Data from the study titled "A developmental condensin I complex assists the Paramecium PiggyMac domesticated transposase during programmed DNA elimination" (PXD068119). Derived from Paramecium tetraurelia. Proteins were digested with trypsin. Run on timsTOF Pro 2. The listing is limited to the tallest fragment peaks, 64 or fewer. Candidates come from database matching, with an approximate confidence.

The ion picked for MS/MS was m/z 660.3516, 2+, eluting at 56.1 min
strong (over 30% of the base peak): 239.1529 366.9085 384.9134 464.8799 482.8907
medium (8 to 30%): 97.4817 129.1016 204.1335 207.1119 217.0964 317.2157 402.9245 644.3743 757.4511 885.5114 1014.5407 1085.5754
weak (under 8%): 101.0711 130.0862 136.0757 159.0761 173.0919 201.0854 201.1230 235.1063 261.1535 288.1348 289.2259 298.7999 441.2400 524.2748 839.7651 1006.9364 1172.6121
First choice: FSAEQLNNVLGK
Conf.: 99%
Molecular formula: C58H94N16O19 | Peptide ends: one end was not made by the enzyme | Order not shown by the fragments: N7-V9, G11-K12
Ion assignments: immonium Q 101.0711 | y1-H2O 129.1016 | y1-NH3 130.0862 | y2 204.1335 | a2 207.1119 | b2-H2O 217.0964 | b2 235.1063 | b3-H2O 288.1348 | y3 317.2157 | int(LNNV) 441.2400 | y6 644.3743 | y7 757.4511 | y8 885.5114 | y9 1014.5407 | y10 1085.5754 | y11 1172.6121